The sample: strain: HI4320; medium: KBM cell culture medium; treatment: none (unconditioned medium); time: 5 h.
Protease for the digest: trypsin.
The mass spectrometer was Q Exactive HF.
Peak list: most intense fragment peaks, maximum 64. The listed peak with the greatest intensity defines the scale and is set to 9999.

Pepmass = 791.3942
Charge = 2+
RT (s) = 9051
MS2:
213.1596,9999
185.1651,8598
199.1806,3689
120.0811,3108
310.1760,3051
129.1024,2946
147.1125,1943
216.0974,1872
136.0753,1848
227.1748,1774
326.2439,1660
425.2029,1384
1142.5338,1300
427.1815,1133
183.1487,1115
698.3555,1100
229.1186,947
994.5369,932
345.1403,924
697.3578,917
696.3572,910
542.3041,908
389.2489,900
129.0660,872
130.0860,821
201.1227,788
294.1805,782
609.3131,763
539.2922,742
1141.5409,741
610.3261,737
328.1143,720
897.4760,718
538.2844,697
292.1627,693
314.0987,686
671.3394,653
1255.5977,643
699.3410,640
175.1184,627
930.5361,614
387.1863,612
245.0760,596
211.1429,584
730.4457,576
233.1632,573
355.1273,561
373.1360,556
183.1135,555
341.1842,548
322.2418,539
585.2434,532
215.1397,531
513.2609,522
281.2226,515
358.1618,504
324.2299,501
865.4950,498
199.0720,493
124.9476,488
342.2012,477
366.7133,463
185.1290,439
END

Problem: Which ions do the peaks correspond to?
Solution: 147.1125 -> y1, 294.1805 -> y2, 671.3394 -> y5, 216.0974 -> b2, 345.1403 -> b3, 1141.5409 -> b10, 129.1024 -> y1-H2O, 130.0860 -> y1-NH3, 610.3261 -> y10-H2O^2, 199.0720 -> b2-NH3, 328.1143 -> b3-NH3, 120.0811 -> Imm-F

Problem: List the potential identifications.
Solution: TNEENPILETFFK (prob. 99%)
Further peaks fit a co-eluting peptide: VLLLDESLSALDYK, 2+, precursor 789.93. Ions: 213.1596 -> b2, 310.1760 -> y2, 326.2439 -> b3, 425.2029 -> y3, 538.2844 -> y4, 696.3572 -> y6